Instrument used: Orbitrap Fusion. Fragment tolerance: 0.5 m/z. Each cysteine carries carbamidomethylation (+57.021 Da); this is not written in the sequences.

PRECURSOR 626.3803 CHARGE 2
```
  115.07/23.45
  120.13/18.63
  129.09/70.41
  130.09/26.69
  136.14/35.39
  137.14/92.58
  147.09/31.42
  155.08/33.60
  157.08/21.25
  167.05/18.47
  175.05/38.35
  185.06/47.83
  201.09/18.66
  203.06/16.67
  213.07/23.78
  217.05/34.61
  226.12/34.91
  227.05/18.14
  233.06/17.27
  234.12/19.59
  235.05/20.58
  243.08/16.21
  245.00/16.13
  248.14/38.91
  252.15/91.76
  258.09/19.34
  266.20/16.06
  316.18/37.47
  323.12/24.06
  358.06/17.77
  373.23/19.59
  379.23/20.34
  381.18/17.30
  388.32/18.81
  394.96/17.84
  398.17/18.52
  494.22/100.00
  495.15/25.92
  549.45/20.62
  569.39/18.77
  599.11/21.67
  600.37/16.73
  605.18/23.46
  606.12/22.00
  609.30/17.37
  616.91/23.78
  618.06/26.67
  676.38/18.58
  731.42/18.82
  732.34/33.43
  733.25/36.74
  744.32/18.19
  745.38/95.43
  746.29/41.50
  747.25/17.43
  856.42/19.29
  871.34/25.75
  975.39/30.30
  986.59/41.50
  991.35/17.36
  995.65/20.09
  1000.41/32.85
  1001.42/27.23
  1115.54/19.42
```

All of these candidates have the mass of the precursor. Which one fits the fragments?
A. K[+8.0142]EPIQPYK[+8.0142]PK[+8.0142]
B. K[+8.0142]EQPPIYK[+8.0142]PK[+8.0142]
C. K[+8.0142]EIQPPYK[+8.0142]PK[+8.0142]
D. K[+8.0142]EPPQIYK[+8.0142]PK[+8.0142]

Answer: C
How many b and y ions does each candidate match? 9 for A, 10 for B, 12 for C and 9 for D.

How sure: 0.99
Explained peaks: 136.14: Imm-Y | 137.14: y1-H2O | 155.08: y1 | 234.12: y2-H2O | 248.14: b2-H2O | 252.15: y2 | 266.20: b2 | 373.23: y6++ | 379.23: b3 | 388.32: y3 | 494.22: y8++ | 549.45: b9++ or y9-H2O++ | 745.38: y6 | 746.29: y6 M+1 | 856.42: y7-NH3 | 986.59: y8 | 1000.41: b8 | 1115.54: y9